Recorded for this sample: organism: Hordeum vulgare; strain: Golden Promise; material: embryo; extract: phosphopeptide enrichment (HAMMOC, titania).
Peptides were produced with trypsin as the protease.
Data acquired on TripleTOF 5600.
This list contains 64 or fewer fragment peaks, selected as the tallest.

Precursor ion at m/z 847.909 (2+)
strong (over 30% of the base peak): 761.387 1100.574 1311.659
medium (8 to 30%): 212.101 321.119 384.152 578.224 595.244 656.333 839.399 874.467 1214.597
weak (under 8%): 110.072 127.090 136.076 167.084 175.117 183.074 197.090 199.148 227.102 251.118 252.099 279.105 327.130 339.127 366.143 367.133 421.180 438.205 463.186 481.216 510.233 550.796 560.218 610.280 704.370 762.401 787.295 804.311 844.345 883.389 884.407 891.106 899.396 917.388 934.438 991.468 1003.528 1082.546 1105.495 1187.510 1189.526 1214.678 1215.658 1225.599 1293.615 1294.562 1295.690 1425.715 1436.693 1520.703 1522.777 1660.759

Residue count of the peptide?
Number of residues: 17.

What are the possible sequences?
DGPNPNPEIGNTGGLSR, probability 0.99

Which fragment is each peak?
y11: 1100.57
y13: 1311.66
y8: 761.39
y9: 874.47
b6: 595.24
y13^2: 656.33
b6-17: 578.22
y12: 1214.60
b4: 384.15
parent-17^2: 839.40
b3-18: 252.10
b8-17: 804.31
b9-17: 917.39
y10: 1003.53
b5-18: 463.19
y7: 704.37
b9: 934.44
b12-17: 1189.53
y15: 1522.78
internal-PE: 227.10
y11^2: 550.80
y1: 175.12
b4-18: 366.14
y11-18: 1082.55
b11: 1105.50
y14: 1425.72
b16: 1520.70
b10: 991.47